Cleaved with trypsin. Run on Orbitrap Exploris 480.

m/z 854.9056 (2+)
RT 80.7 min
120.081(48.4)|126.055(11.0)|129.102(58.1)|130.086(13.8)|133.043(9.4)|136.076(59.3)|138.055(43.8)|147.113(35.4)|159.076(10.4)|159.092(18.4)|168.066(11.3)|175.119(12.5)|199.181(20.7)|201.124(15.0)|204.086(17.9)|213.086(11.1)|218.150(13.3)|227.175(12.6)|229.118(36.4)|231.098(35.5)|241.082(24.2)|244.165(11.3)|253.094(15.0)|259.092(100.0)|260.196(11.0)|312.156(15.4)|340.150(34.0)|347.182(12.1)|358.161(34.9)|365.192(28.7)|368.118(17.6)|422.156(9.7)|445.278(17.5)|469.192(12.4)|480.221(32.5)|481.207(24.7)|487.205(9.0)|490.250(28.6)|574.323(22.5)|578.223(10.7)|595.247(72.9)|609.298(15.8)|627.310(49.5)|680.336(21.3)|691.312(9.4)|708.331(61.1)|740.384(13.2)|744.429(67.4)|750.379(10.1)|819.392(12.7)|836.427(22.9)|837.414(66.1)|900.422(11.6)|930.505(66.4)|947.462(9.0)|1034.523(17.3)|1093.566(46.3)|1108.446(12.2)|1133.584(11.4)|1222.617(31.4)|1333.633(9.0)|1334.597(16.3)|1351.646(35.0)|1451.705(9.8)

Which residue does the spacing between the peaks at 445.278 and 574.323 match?
Measured gap 129.045 versus residue mass 129.043: a match to glutamate (E).

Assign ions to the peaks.
y1-H2O = 129.102, y1-NH3 = 130.086, Imm-Y = 136.076, y1 = 147.113, Imm-W = 159.092, y2-NH3 = 201.124, y2 = 218.150, EV internal = 229.118, a2 = 231.098, b2-H2O = 241.082, b2 = 259.092, b3-H2O = 340.150, b3 = 358.161, EEY internal = 422.156, y4 = 445.278, b4-H2O = 469.192, b4 = 487.205, y5 = 574.323, y7 = 744.429, y8 = 930.505, y9 = 1093.566, y10 = 1222.617, y11-H2O = 1333.633, y11 = 1351.646

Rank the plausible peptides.
EEVEEYWGIENLAK - 99%

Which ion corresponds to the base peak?
m/z 259.092 = b2; the first 2 residues (EE), charge 1+.

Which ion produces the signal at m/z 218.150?
The ion at m/z 218.150 is y2, corresponding to the last 2 residues (AK), charge 1+.

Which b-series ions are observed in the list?
b2, b3 and b4.